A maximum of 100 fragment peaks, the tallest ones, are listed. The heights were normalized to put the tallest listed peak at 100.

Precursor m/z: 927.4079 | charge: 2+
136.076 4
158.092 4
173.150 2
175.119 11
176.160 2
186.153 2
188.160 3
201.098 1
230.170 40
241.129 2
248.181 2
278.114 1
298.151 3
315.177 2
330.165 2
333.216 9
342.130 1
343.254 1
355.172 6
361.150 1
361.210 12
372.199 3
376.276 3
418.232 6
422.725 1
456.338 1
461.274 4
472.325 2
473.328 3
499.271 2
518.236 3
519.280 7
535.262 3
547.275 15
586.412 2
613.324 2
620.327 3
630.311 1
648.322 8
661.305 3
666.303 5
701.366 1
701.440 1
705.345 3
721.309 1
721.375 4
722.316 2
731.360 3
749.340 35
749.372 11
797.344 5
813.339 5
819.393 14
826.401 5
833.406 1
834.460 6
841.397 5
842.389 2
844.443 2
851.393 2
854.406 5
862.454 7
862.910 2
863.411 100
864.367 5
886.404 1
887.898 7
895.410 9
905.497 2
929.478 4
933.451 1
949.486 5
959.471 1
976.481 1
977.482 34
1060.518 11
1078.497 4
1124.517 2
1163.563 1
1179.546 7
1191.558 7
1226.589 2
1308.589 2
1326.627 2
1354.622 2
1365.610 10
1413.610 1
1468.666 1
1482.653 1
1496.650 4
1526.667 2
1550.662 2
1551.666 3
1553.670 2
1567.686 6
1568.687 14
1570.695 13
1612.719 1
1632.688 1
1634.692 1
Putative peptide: (+229.16)-MGETTIDM(+15.99)M(+15.99)YGGMR [70%]; else (+229.16)-MGETTIDM(+15.99)MYGGM(+15.99)R [25%]
Neutral mass: 1852.801 Da
Fragment matches for the first candidate:
imm Y: 136.076
y1-NH3: 158.092
y1: 175.119
tag ion: 230.170
internal YGG: 278.114
internal TID: 330.165
a1: 333.216
b1: 361.210
b2: 418.232
a3: 519.280
b3: 547.275
a4: 620.327
b4-H2O: 630.311
b4: 648.322
y6-CH4SO: 666.303
a5: 721.375
b5-H2O: 731.360
b5: 749.372
y7-CH4SO: 813.339
a6: 834.460
b6-H2O: 844.443
b6: 862.454
precursor-CH4SO++: 895.410
a7: 949.486
b7-H2O: 959.471
b7: 977.482
b8-CH4SO: 1060.518
b8: 1124.517

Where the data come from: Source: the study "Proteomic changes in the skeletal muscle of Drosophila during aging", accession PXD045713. The sample originates from Drosophila melanogaster. The sample: run type: fraction series; strain: w1118; material: thorax (skeletal muscle), male; mixed conditions: age 1 week and 8 weeks; fraction: 14. Proteins were digested with trypsin. Peptides were fragmented with HCD and the spectra were recorded on Orbitrap Fusion.